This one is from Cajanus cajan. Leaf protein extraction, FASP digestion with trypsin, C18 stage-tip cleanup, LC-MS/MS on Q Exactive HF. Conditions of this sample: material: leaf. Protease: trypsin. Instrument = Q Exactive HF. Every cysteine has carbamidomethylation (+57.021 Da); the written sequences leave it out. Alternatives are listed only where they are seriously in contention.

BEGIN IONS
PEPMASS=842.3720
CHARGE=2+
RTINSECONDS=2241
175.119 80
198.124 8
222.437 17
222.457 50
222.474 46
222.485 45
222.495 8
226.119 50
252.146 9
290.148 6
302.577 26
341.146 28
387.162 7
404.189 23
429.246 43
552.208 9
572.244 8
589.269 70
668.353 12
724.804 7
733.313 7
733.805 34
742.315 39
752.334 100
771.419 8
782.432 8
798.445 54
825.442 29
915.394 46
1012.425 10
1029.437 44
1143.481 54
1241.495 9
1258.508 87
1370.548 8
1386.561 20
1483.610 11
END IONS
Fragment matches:
y(1) 175.119
int(PQ-28) 198.124
int(PQ) 226.119
y(2) 290.148
int(PQD) 341.146
y(3)-17 387.162
y(3) 404.189
y(9)^2 572.244
y(5) 589.269
y(12)-18^2 733.313
y(12)-17^2 733.805
y(12)^2 742.315
y(6) 752.334
y(7) 915.394
y(8) 1029.437
y(9) 1143.481
y(10) 1258.508
y(11) 1386.561
y(12) 1483.610
Top hit: ISPQDNNYYGQNDR
Conf.: very high
Modifications: none
Precursor mass error: +0.6 ppm
Intensity explained: 64%
From protein: RNA-binding protein Nova-1 (KK1_023080, A0A151T0U1)
Position in protein: 157-170
Protein's organism: Cajanus cajan
Order not fixed by the main ion series: I1-S2, G10-Q11